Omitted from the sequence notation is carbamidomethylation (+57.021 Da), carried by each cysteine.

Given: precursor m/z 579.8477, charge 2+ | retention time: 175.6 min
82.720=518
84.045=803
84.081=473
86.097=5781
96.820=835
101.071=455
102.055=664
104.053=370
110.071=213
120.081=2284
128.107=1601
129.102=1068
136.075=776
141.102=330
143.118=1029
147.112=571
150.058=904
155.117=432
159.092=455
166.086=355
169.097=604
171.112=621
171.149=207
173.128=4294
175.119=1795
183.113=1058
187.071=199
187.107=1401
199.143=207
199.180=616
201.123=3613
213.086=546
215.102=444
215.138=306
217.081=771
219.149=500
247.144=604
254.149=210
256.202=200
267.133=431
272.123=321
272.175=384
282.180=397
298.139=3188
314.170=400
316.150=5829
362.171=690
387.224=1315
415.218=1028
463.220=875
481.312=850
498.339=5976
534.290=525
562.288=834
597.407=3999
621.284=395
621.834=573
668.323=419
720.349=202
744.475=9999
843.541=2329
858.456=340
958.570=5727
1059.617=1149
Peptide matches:
- VTDVFVPLIR, probability 99%
Modifications: none
Chemical formula: C55H91N13O14
Theoretical neutral mass: 1157.6808 Da
Bond coverage: 7 of 9
Precursor neutral mass: 1157.681 Da
Order not shown by the fragments: P7-I9
Ions assigned:
  86.10 L/I immonium
  120.08 F immonium
  173.13 a2
  175.12 y1
  183.11 b2-H2O
  187.11 internal DV-CO
  201.12 b2
  215.10 internal DV
  217.08 internal TD
  219.15 internal VF-CO
  247.14 internal VF
  298.14 b3-H2O
  316.15 b3
  362.17 internal DVF
  387.22 a4
  415.22 b4
  463.22 internal TDVF
  481.31 y4-NH3
  498.34 y4
  534.29 a5
  562.29 b5
  597.41 y5
  744.48 y6
  843.54 y7
  958.57 y8
  1059.62 y9

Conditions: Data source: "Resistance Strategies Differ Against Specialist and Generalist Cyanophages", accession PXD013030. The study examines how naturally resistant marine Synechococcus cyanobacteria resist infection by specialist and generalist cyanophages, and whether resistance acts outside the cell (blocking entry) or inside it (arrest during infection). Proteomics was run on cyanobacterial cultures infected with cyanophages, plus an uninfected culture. The sample: organism: Synechococcus; treatment: uninfected. Peptides were produced with trypsin as the protease. Peptides were fragmented with HCD and the spectra were recorded on Q Exactive.